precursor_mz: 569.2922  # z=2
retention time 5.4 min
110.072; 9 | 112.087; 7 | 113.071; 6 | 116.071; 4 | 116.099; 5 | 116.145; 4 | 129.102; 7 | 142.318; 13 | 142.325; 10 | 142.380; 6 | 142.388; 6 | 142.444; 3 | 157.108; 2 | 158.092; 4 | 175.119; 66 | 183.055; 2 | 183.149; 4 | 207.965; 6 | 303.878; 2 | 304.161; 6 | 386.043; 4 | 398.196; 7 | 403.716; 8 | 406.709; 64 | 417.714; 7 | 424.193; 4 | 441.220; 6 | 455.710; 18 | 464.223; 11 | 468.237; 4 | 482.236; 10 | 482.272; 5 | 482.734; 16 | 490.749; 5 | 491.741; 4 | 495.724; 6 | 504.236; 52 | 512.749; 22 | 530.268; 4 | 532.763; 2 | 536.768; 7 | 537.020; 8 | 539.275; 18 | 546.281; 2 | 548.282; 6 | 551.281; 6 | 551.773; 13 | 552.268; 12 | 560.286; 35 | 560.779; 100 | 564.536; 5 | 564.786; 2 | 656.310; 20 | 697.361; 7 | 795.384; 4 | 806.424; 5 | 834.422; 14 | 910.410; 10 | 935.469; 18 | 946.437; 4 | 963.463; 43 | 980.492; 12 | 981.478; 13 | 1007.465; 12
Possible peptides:
1. LPDRSQHER, 99%
Molecular formula: C46H76N18O16
Calculated monoisotopic mass: 1136.5687 Da
Bond coverage: 7 of 8
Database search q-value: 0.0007
Observed mass: 1136.570 Da
Order not fixed by the main ion series: S5-Q6
Peak assignments: 175.119 is y1, 304.161 is y2, 441.220 is y3, 656.310 is y5, 406.709 is y6^2, 464.223 is y7^2, 512.749 is y8^2, 482.272 is b4, 697.361 is b6, 834.422 is b7, 417.714 is b7^2, 963.463 is b8, 482.236 is b8^2, 157.108 is y1-H2O, 158.092 is y1-NH3, 424.193 is y3-NH3, 795.384 is y6-NH3, 398.196 is y6-NH3^2, 910.410 is y7-NH3, 455.710 is y7-NH3^2, 1007.465 is y8-NH3, 504.236 is y8-NH3^2, 946.437 is b8-NH3, 183.149 is a2, 806.424 is a7, 935.469 is a8, 560.286 is precursor-H2O^2, 560.779 is precursor-NH3^2, 110.072 is immonium H, 112.087 is immonium R-NH3

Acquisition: Source species: Homo sapiens. Sample conditions: material: right atrium biopsy; clinical group: mitral valve regurgitation; fraction: 7. Digestion protease: trypsin. Instrument = Q Exactive; fragmentation = HCD.